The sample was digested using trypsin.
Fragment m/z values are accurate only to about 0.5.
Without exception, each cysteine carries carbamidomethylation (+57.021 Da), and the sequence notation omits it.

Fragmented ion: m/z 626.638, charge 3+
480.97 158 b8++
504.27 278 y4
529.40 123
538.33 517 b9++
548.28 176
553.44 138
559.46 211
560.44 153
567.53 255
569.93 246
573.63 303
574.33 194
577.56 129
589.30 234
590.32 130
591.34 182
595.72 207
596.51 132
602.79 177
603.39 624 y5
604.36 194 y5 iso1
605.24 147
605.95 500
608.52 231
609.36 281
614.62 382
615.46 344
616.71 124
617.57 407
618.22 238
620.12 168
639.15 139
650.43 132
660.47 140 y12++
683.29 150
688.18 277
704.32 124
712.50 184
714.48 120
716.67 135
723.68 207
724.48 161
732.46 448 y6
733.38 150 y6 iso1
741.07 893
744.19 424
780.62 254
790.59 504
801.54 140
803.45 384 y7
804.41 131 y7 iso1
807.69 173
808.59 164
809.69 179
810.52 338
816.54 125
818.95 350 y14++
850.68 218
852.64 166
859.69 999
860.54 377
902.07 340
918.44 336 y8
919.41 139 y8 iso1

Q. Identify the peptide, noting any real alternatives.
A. IKWMESNADAEVEDLK (confidence 0.99)

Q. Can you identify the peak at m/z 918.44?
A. The ion at m/z 918.44 is y8, corresponding to the last 8 residues (DAEVEDLK), charge 1+.

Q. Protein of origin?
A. Endoplasmic reticulum chaperone BIP (GRP78, Q75W49), residues 607 to 622; the same sequence is also encoded elsewhere (other genes: 3).

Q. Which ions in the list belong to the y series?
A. y4, y5, y6, y7, y8, y12 and y14.

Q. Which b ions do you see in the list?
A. b8 and b9.